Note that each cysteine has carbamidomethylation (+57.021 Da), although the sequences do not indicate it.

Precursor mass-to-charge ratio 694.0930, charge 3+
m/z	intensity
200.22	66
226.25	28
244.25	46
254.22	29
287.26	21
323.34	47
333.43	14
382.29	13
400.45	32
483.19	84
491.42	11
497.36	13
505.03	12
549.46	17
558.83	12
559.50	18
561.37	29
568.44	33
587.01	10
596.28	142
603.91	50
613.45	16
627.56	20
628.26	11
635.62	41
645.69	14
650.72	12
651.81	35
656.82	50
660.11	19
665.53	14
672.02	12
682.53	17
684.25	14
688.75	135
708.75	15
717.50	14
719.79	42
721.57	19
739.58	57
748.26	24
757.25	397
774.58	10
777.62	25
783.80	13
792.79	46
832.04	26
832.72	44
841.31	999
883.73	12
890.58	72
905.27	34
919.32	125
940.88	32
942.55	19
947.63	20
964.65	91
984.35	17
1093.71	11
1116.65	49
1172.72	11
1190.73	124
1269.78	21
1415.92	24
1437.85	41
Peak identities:
* 739.58 = y7
* 964.65 = y9 +PK
* 483.19 = y9(2+)
* 1093.71 = y10 +E
* 1190.73 = y11 +P
* 596.28 = y11(2+)
* 1415.92 = y13 +PK
* 757.25 = y14(2+) +P
* 792.79 = y15(2+) +A
* 841.31 = y16(2+) +P
* 905.27 = y17(2+) +K
* 940.88 = y18(2+) +A
* 627.56 = y18(3+)
* 400.45 = b4
* 568.44 = b6 +PA
* 890.58 = b9 +PPK
* 1116.65 = b11 +PE
* 919.32 = b18(2+)
* 226.25 = y2-H2O
* 947.63 = y9-NH3
* 832.04 = y16-H2O(2+)
* 254.22 = b3-H2O
What it could be: {"LSAKPAPPKPEPKPKKAAPK": "confident"}
PTMs: none
Molecular formula: C97H166N26O24
Calculated monoisotopic mass: 2079.2568 Da
Matched intensity: 69%
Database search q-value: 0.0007
Order not fixed by the main ion series: L1-S2, P8-K9, P12-K13, P14-A18, P19-K20

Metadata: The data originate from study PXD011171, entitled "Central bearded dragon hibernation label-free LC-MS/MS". The sample was obtained from Pogona vitticeps. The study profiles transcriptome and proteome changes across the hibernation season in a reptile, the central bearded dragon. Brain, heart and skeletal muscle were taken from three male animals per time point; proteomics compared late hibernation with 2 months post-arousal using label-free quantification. Proteins were cut into peptides with trypsin. Instrument for these spectra: Orbitrap Fusion Lumos. Fragment m/z values are accurate only to about 0.5.